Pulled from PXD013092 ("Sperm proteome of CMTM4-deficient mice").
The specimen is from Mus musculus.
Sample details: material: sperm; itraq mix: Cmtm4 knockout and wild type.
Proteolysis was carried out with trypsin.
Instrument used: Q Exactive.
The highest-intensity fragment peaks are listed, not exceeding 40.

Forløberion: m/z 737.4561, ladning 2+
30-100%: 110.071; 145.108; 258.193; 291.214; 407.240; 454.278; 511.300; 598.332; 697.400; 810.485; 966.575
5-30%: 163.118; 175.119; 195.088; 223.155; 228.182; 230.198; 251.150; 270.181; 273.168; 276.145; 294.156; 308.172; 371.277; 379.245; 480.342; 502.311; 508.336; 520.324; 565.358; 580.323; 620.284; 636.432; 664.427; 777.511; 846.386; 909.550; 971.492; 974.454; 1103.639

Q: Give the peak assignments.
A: y1 at 291.214 | y2 at 454.278 | y3 at 511.300 | y4 at 598.332 | y5 at 697.400 | y6 at 810.485 | y7 at 909.550 | y8 at 966.575 | y9 at 1103.639 | b1 at 258.193 | b2 at 371.277 | b3 at 508.336 | b4 at 565.358 | b5 at 664.427 | b6 at 777.511 | y4-18 at 580.323 | a1 at 230.198 | a3 at 480.342 | a5 at 636.432 | int HG at 195.088 | int LH-28 at 223.155 | int LH at 251.150 | int GVI at 270.181 | int HGV at 294.156 | int LHG at 308.172 | int LHGV at 407.240 | immonium H at 110.071 | whole tag at 145.108

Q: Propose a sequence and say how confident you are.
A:
1. [+144.1021]-ILHGVIVSGYK[+144.1021] [secure]

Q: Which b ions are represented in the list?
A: b1, b2, b3, b4, b5 and b6.

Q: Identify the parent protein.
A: C4b-binding protein (C4bpa, P08607), residues 250 to 260 (other genes whose proteins hold it: 1).

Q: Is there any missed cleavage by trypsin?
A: Missed sites: 0.